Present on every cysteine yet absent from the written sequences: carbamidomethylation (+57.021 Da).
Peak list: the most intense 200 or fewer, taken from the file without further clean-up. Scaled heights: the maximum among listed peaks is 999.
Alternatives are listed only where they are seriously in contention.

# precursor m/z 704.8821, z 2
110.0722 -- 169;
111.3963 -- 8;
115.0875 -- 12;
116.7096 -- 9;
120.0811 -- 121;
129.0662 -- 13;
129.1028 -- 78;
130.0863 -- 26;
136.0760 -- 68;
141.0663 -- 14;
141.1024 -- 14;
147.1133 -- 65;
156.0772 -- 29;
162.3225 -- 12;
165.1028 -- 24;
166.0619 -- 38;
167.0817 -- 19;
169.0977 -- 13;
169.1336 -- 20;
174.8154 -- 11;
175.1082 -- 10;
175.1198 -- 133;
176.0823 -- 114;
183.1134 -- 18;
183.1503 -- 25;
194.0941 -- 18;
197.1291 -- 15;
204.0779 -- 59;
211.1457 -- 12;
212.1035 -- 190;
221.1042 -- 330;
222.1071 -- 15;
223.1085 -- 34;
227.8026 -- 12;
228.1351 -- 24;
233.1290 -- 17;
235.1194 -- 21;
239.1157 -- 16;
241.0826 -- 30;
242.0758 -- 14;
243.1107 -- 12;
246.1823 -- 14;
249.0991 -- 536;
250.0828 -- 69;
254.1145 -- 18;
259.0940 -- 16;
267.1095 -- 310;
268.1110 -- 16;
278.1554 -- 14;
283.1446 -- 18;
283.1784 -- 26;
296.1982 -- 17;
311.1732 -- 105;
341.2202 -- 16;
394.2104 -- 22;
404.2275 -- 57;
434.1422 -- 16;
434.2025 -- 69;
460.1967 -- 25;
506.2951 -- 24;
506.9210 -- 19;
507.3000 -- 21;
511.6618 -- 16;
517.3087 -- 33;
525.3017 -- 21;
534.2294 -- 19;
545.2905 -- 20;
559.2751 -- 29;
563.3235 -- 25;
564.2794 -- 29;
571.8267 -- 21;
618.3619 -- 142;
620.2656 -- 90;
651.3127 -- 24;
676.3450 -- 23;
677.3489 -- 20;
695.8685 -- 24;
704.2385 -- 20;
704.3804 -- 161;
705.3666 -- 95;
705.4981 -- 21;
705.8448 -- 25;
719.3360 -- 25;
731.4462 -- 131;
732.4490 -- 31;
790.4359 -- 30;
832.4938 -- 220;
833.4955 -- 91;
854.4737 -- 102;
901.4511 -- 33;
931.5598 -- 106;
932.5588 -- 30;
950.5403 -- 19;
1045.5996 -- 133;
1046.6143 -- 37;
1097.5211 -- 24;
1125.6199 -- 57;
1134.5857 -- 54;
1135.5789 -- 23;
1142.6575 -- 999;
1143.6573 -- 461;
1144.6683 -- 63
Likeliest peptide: EHPNVTLTISAAR (99%)
Mods: none | Elemental formula: C60H101N19O20 | Calculated mass: 1407.7470 Da | Mass error: +1.9 ppm | Explained intensity: 61% | Bonds covered: 9 of 12 | Measured neutral mass: 1407.750 Da
Peak assignments: 110.0722 immonium H | 175.1198 y1 | 212.1035 internal PN | 235.1194 internal HP | 239.1157 a2 | 249.0991 b2-H2O | 267.1095 b2 | 268.1110 b2 M+1 | 311.1732 internal PNV | 404.2275 y4 | 460.1967 b4-H2O | 517.3087 y5 | 525.3017 internal PNVTL | 563.3235 y11-NH3²⁺ | 571.8267 y11²⁺ | 618.3619 y6 | 695.8685 p-H2O²⁺ | 731.4462 y7 | 732.4490 y7 M+1 | 832.4938 y8 | 833.4955 y8 M+1 | 931.5598 y9 | 932.5588 y9 M+1 | 1045.5996 y10 | 1125.6199 y11-NH3 | 1142.6575 y11 | 1143.6573 y11 M+1 | 1144.6683 y11 M+2

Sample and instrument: Species sampled: Homo sapiens. The spectra were recorded with HCD fragmentation.